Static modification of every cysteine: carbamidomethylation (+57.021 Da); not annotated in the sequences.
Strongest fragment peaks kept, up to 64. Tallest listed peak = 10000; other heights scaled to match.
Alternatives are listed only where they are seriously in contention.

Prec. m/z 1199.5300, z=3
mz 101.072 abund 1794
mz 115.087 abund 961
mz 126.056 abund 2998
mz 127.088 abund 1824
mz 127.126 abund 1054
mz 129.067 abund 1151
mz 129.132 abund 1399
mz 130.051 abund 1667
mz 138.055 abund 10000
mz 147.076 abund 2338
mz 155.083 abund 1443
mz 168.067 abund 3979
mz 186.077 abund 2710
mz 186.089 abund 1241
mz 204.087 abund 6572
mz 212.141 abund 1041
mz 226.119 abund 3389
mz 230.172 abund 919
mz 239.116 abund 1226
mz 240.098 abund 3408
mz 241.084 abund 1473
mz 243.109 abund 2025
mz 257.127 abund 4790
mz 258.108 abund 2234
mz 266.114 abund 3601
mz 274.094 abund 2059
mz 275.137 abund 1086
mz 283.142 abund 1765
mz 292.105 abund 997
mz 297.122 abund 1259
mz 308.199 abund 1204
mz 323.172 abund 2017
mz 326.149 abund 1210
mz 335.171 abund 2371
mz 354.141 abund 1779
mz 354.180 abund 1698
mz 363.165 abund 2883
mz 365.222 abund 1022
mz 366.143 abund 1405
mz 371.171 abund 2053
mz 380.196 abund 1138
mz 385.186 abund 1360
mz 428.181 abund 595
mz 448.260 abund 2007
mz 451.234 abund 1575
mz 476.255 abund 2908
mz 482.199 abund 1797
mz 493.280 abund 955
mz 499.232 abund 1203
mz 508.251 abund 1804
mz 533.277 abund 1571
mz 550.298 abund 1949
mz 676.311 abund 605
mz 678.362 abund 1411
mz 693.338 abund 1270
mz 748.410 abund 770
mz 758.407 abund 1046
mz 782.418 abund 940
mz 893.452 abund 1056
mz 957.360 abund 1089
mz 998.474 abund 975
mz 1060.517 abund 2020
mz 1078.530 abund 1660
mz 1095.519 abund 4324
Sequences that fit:
1) QGPPLGGQQSQPSAGDGNQDDGPQQGPPQQGGQQQQ (prob. 0.90)
Chemical formula: C144H222N50O59
Theoretical neutral mass: 3595.5908 Da
Precursor mass error: -6.3 ppm
Intensity explained: 46%
Cleavages seen: 10 of 35
Precursor neutral mass: 3595.568 Da
Order not shown by the fragments: Q1-G2, G7-Q11, P12-G26, P28-Q34
Interpreted peaks:
257.127	y2-H2O
1095.519	y10
266.114	b3-NH3
476.255	b5-NH3
363.165	b4-NH3
147.076	y1
258.108	y2-NH3
371.171	int GGQQ
243.109	int GGQ
1060.517	b11-H2O
323.172	int PPQ
550.298	b6
508.251	int PQQGP
101.072	a1
283.142	b3
354.180	int PQQ
130.051	y1-NH3
1078.530	b11
451.234	int PPQQ
533.277	b6-NH3
385.186	y3-H2O
186.089	b2
308.199	int PPL
129.067	y1-H2O
380.196	b4
275.137	y2
365.222	int GPPL
998.474	y9
493.280	b5
428.181	int PSAGD

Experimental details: Biological source: Homo sapiens. Sample details: material: induced sputum supernatant. The technique used to fragment the peptides was HCD.